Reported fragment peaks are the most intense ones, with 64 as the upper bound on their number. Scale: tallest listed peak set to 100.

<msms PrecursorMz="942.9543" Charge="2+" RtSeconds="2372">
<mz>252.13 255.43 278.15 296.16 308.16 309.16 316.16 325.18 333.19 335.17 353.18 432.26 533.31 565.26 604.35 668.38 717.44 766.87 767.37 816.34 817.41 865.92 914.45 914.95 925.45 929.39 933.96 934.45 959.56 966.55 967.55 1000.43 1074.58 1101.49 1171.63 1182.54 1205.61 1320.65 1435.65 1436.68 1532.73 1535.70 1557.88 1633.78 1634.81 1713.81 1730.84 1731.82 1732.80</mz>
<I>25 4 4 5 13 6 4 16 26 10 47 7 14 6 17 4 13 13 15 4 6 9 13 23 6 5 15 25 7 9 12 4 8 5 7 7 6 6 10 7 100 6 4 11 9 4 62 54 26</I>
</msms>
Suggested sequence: GPPTPDDMDELLATVWK (prob. 0.99)
Monoisotopic mass: 1883.8975 Da
Precursor mass error: -1.8 ppm
Bond coverage: 13 of 16
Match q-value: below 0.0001
Neutral mass: 1883.894 Da
Order not shown by the fragments: P5-D6, E10-L11, W16-K17
Peak annotations:
b_3 252.13
int PPT-H2O 278.15
int PPT 296.16
y_2-NH3 316.16
y_2 333.19
b_4-H2O 335.17
b_4 353.18
y_3 432.26
y_4 533.31
b_6 565.26
y_5 604.35
y_6 717.44
y_13^2 766.87
y_13^2 isotope 767.37
y_14^2 817.41
y_15^2 865.92
y_16^2 914.45
y_16^2 isotope 914.95
precursor-H2O^2 933.96
precursor-NH3^2 934.45
y_8 959.56
y_9 1074.58
y_10 1205.61
y_11 1320.65
y_13 1532.73
y_14 1633.78
y_15-NH3 1713.81
y_15 1730.84

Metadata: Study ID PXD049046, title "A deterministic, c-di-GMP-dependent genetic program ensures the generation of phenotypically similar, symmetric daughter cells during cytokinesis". Sample organism: Myxococcus xanthus. The study asks how the diguanylate cyclase DmxA is recruited to the cell division site in Myxococcus xanthus and how its cytokinesis-timed c-di-GMP burst yields phenotypically similar daughter cells. Proximity labelling with miniTurbo-tagged baits (DmxA, FtsK) versus an sfGFP-miniTurbo control was used in cephalexin-treated cells to find divisome partners. Experimental condition: material: cells; treatment: biotin 100 µM and cephalexin 35 µg/ml; time: 4 h; medium: 1% CTT liquid medium; extract: streptavidin enrichment of biotinylated proteins, on-bead tryptic digest. Proteolysis was carried out with trypsin. Mass spectrometer: Orbitrap Exploris 480. Fragmentation method: HCD.